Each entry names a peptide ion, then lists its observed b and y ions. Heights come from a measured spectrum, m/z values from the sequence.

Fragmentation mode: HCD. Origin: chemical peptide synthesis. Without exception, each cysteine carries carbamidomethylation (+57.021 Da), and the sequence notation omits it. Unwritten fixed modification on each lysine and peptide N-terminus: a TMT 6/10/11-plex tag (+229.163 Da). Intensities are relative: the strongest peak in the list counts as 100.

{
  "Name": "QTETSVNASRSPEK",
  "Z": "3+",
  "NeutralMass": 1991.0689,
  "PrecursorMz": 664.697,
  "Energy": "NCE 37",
  "ms2": [[301.689,18,"y3^2+"],[345.205,11,"y4^2+"],[358.229,49,"b1"],[376.276,42,"y1"],[459.276,16,"b2"],[466.772,7,"y6^2+"],[502.290,9,"y7^2+"],[505.318,11,"y2"],[559.312,9,"y8^2+"],[588.319,24,"b3"],[602.371,80,"y3"],[608.846,11,"y9^2+"],[652.344,60,"b10^2+"],[689.403,71,"y4"],[695.860,18,"b11^2+"],[702.886,36,"y11^2+"],[767.407,20,"y12^2+"],[776.399,36,"b5"],[808.908,20,"b13^2+"],[817.931,100,"y13^2+"],[875.467,24,"b6"],[989.510,13,"b7"],[1060.547,9,"b8"]]
}

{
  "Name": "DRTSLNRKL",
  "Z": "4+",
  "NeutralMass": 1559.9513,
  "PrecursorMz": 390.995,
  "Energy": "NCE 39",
  "ms2": [[132.102,16,"y1"],[251.153,36,"b2^2+"],[301.677,7,"b3^2+"],[323.234,5,"y3^2+"],[345.197,100,"b1"],[358.207,33,"b7^3+"],[380.256,52,"y4^2+"],[401.735,31,"b5^2+"],[406.261,33,"y8^3+"],[436.798,47,"y5^2+"],[458.756,48,"b6^2+"],[480.314,86,"y6^2+"],[489.360,40,"y2"],[530.837,33,"y7^2+"],[536.807,12,"b7^2+"]]
}

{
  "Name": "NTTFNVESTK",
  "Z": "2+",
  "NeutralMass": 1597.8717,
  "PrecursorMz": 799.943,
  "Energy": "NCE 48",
  "ms2": [[344.213,100,"b1"],[376.276,43,"y1"],[445.261,50,"b2"],[477.323,17,"y2"],[546.308,37,"b3"],[564.355,21,"y3"],[693.398,26,"y4"],[792.466,4,"y5"],[807.420,34,"b5"],[906.488,7,"b6"],[1035.531,3,"b7"],[1053.578,1,"y7"]]
}

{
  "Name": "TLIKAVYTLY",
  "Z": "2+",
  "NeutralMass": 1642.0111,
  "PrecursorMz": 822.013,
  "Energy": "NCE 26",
  "ms2": [[182.081,1,"y1"],[295.165,2,"y2"],[331.218,5,"b1"],[396.213,1,"y3"],[444.302,6,"b2"],[493.344,9,"b5^2+"],[542.878,35,"b6^2+"],[557.386,6,"b3"],[559.276,2,"y4"],[624.410,42,"b7^2+"],[674.934,72,"b8^2+"],[731.476,100,"b9^2+"],[914.644,3,"b4"],[985.681,3,"b5"],[1084.749,7,"b6"],[1086.640,6,"y7"],[1199.724,3,"y8"],[1247.813,5,"b7"],[1312.808,3,"y9"],[1348.860,2,"b8"]]
}

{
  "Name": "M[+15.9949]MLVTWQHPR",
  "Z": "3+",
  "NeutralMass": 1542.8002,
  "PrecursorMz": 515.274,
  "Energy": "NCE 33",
  "ms2": [[175.119,14,"y1"],[205.119,8,"y3^2+"],[269.148,2,"y4^2+"],[272.172,48,"y2"],[362.188,9,"y5^2+"],[409.231,46,"y3"],[412.712,15,"y6^2+"],[508.246,74,"b2"],[537.289,56,"y4"],[621.330,85,"b3"],[636.825,2,"b8^2+"],[720.399,25,"b4"],[723.369,47,"y5"],[821.446,20,"b5"],[824.416,100,"y6"],[923.485,6,"y7"],[1007.526,3,"b6"],[1036.569,1,"y8"],[1135.584,3,"b7"]]
}

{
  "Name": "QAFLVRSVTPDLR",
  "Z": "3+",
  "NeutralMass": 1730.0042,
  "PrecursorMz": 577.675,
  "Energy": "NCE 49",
  "ms2": [[120.081,54,"imm F"],[175.119,100,"y1"],[288.203,89,"y2"],[358.229,45,"b1"],[429.266,65,"b2"],[472.798,7,"b6^2+"],[500.283,9,"y4"],[516.314,6,"b7^2+"],[576.334,55,"b3"],[578.346,4,"y10^2+"],[689.418,30,"b4"],[722.411,3,"b11^2+"],[787.431,9,"y7"],[788.487,7,"b5"]]
}

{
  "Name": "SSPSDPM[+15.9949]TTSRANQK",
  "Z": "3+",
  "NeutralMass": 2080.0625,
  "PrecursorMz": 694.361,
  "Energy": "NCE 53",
  "ms2": [[317.202,81,"b1"],[376.276,25,"y1"],[404.234,76,"b2"],[423.261,11,"y5^2+"],[466.777,18,"y6^2+"],[504.334,22,"y2"],[517.301,29,"y7^2+"],[567.825,6,"y8^2+"],[588.319,20,"b4"],[618.377,17,"y3"],[689.414,26,"y4"],[703.346,100,"b5"]]
}

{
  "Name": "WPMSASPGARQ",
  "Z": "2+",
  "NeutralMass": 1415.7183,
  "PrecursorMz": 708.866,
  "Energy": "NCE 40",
  "ms2": [[147.076,85,"y1"],[303.178,5,"y2"],[416.250,72,"b1"],[431.236,3,"y4"],[528.289,18,"y5"],[615.321,6,"y6"],[635.832,5,"b10^2+"],[644.343,9,"b3"],[686.358,12,"y7"],[731.375,9,"b4"],[773.390,14,"y8"],[802.412,15,"b5"],[889.444,12,"b6"],[904.431,11,"y9"],[1001.483,100,"y10"]]
}

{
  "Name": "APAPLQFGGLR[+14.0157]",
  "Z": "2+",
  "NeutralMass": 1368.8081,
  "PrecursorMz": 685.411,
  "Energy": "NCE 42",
  "ms2": [[189.135,56,"y1"],[301.207,100,"b1"],[359.240,3,"y3"],[398.260,16,"b2"],[416.262,12,"y4"],[451.266,4,"y8^2+"],[469.297,56,"b3"],[563.330,13,"y5"],[566.350,2,"b4"],[679.434,18,"b5"],[691.389,12,"y6"],[804.473,7,"y7"],[807.493,11,"b6"],[901.525,18,"y8"],[954.561,1,"b7"],[972.562,6,"y9"],[1011.582,2,"b8"],[1068.604,3,"b9"],[1069.615,41,"y10"]]
}